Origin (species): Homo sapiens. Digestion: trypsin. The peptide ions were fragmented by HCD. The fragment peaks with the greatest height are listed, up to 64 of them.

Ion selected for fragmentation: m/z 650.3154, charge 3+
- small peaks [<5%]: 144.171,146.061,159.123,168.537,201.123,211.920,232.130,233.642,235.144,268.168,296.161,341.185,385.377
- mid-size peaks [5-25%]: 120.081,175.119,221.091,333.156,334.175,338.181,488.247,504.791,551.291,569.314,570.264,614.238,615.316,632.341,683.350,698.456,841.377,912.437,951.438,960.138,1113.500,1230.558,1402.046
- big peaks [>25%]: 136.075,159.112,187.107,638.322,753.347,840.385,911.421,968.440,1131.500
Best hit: SVFANSLVYGASDSNVYR (firm, 98%)
Mods: none | Explained intensity: 81% | Organism: Homo sapiens | Precursor neutral mass: 1947.924 Da | Order not fixed by the main ion series: S1-V2, A4-L7, N15-V16
Matched peaks:
175.12 → y_1
338.18 → y_2
551.29 → y_4
638.32 → y_5
753.35 → y_6
840.39 → y_7
911.42 → y_8
968.44 → y_9
1131.50 → y_10
1230.56 → y_11
187.11 → b_2
334.18 → b_3
1113.50 → y_10-H2O
159.11 → a_2
201.12 → int(SL)
221.09 → int(YG)
333.16 → int(FAN)
120.08 → immonium F
136.08 → immonium Y